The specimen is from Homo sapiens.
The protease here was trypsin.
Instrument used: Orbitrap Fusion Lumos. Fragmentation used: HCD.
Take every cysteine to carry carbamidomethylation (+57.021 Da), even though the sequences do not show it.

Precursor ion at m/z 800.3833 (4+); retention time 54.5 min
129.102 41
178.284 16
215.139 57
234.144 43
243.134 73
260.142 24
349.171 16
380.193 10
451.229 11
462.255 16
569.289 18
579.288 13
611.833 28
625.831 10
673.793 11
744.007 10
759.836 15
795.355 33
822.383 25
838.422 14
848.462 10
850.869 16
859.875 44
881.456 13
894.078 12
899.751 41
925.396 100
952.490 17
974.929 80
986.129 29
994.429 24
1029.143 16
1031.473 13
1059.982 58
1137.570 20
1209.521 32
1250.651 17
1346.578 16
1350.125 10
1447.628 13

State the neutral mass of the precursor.
By the relation M = (m/z − 1.00728) × 4, M is 3197.504 Da.

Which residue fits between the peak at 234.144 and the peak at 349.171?
The separation is 115.027, consistent with aspartate (D) at residue mass 115.027.

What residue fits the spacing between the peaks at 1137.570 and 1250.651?
The residue mass of leucine or isoleucine (L/I) is 113.084, which matches the gap of 113.081.

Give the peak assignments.
m/z 234.144: y2
m/z 349.171: y3
m/z 462.255: y4
m/z 822.383: y8
m/z 994.429: y10
m/z 1209.521: y12
m/z 1346.578: y13
m/z 673.793: y13 2+
m/z 1447.628: y14
m/z 759.836: y15 2+
m/z 795.355: y16 2+
m/z 859.875: y17 2+
m/z 925.396: y18 2+
m/z 974.929: y19 2+
m/z 1031.473: y20 2+
m/z 1059.982: y21 2+
m/z 899.751: y27 3+
m/z 986.129: y29 3+
m/z 1029.143: y30 3+
m/z 243.134: b2
m/z 881.456: b8
m/z 952.490: b9
m/z 1137.570: b11
m/z 569.289: b11 2+
m/z 1250.651: b12
m/z 625.831: b12 2+
m/z 129.102: y1-H2O
m/z 850.869: y17-H2O 2+
m/z 215.139: a2
m/z 260.142: int(MK)
m/z 380.193: int(PGPQ)
m/z 451.229: int(PGPQA)
m/z 579.288: int(PGPQAQ)

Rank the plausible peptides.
{"LEMKPGPQAQGLVMEAATHSQGDGSTDLDSK": "99%"}

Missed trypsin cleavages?
None present.

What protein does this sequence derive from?
Dynamin-binding protein (DNMBP, Q6XZF7), residues 521 to 551.